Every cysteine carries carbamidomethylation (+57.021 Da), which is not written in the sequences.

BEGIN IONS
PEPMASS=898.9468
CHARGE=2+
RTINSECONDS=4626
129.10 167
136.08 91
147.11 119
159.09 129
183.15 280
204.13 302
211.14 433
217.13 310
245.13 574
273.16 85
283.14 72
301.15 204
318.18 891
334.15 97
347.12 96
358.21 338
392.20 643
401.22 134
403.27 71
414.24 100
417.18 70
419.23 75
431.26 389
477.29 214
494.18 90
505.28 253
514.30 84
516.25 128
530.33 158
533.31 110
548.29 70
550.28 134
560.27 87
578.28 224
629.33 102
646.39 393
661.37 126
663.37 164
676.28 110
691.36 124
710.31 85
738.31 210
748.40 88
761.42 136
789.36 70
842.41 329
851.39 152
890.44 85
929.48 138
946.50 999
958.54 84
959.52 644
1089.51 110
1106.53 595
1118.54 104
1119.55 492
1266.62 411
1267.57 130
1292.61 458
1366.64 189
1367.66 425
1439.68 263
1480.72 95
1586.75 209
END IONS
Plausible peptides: {"IPFFWCPTSMVINGK": "99%"}
PTMs: only the fixed ones; Elemental formula: C85H125N19O20S2; Calculated monoisotopic mass: 1795.8790 Da; Precursor mass error: +0.0 ppm; Matched intensity: 72%; Bond coverage: 13 of 14; Protein match: Trans-1,2-dihydrobenzene-1,2-diol dehydrogenase (PSYICH_LOCUS4886, A0A9P0CIA7); Order not fixed by the main ion series: P7-T8
Ion assignments: y9 946.50, y3 318.18, int(PFF) 392.20, y10 1106.53, int(PF) 245.13, y11 1292.61, b2 211.14, y4 431.26, b3 358.21, y14²⁺ 842.41, int(PF-CO) 217.13, y2 204.13, a2 183.15, y12 1439.68, b4 505.28, int(PFFW) 578.28, a4 477.29, int(PFFWC) 738.31, y13 1586.75, y3-NH3 301.15, b11 1366.64, y1-H2O 129.10, a5 663.37, y5 530.33, b6 851.39, y9-NH3 929.48, b10 1267.57, imm. W 159.09, int(PTSMV) 516.25, y6 661.37, b5 691.36, y1 147.11, y10-NH3 1089.51, int(PTSMVI) 629.33, y4-NH3 414.24, int(FW) 334.15, int(WC) 347.12, int(FWC) 494.18, y7 748.40, prec-NH3²⁺ 890.44, int(PTSM) 417.18

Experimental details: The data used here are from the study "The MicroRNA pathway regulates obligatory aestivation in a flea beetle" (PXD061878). Sample species: Psylliodes chrysocephalus. Peptides were produced with trypsin as the protease. These are HCD spectra acquired on Q Exactive.